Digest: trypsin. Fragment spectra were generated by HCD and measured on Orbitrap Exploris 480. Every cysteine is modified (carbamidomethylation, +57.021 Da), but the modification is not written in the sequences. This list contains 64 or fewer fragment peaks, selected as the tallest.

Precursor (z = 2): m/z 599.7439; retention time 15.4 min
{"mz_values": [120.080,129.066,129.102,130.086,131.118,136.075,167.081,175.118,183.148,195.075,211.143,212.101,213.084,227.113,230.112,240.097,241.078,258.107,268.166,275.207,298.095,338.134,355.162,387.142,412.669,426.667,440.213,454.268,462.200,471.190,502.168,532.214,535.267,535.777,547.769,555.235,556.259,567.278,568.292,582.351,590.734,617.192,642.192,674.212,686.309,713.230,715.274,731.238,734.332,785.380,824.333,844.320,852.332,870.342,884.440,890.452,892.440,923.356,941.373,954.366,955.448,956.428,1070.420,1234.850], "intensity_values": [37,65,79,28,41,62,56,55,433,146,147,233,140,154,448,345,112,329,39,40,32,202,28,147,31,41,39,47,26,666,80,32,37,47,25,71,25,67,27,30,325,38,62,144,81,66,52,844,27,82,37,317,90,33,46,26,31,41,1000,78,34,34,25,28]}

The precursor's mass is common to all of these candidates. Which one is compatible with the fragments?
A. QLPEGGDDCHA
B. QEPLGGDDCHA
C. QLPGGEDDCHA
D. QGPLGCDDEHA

Pick B, QEPLGGDDCHA. Counting the matched b and y ions gives 7 for A, 12 for B, 5 for C and 3 for D.

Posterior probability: 0.99
Peak annotations:
  227.113 y2
  387.142 y3
  502.168 y4
  617.192 y5
  674.212 y6
  731.238 y7
  844.320 y8
  941.373 y9
  471.190 y9++
  1070.420 y10
  258.107 b2
  355.162 b3
  713.230 y7-H2O
  923.356 y9-H2O
  240.097 b2-H2O
  241.078 b2-NH3
  338.134 b3-NH3
  230.112 a2
  590.734 prec-H2O++
  183.148 int PL-CO
  211.143 int PL
  268.166 int PLG
  298.095 int CH
  440.213 int PLGGD
  555.235 int PLGGDD